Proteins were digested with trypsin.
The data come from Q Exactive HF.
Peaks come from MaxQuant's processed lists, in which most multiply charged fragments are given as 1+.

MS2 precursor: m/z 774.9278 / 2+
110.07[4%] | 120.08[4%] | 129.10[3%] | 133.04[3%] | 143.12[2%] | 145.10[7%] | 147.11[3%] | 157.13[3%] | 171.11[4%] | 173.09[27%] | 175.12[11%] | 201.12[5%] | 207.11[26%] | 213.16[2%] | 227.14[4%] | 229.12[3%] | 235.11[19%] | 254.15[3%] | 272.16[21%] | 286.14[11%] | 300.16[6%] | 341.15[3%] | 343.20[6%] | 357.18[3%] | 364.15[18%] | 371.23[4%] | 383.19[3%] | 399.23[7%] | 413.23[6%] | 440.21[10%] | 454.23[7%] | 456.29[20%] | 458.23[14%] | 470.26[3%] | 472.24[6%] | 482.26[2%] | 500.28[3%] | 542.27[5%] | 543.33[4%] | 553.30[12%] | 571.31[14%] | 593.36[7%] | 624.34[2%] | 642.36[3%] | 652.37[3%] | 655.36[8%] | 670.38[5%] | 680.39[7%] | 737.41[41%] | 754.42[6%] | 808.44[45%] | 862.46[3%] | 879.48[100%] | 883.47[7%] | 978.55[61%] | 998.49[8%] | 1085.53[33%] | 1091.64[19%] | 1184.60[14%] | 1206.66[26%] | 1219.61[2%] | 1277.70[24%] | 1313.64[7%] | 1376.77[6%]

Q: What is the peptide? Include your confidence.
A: TAVADLVAAGSHPAIR
Confidence in the match: confident

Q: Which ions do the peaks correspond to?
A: 110.07 is immonium H; 143.12 is internal-AV-CO; 145.10 is a2; 171.11 is internal-AV; 173.09 is b2; 175.12 is y1; 201.12 is internal-DL-CO; 213.16 is internal-LV; 229.12 is internal-DL; 254.15 is b3-H2O; 272.16 is b3; 286.14 is internal-VAD; 300.16 is internal-ADL; 343.20 is b4; 357.18 is internal-AVAD; 399.23 is internal-VADL; 440.21 is b5-H2O; 456.29 is y4; 458.23 is b5; 553.30 is b6-H2O; 571.31 is b6; 593.36 is y5; 652.37 is b7-H2O; 670.38 is b7; 680.39 is y6; 737.41 is y7; 808.44 is y8; 862.46 is y9-NH3; 879.48 is y9; 978.55 is y10; 1091.64 is y11; 1206.66 is y12; 1277.70 is y13; 1376.77 is y14

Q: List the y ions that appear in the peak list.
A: y1, y4, y5, y6, y7, y8, y9, y10, y11, y12, y13 and y14.

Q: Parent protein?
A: Indole-3-glycerol phosphate synthase (trpC2, A0ABY3Z8V8), residues 250 to 265.

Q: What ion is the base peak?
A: m/z: 879.48 | Ion: y9 | Description: the last 9 residues (AAGSHPAIR), charge 1+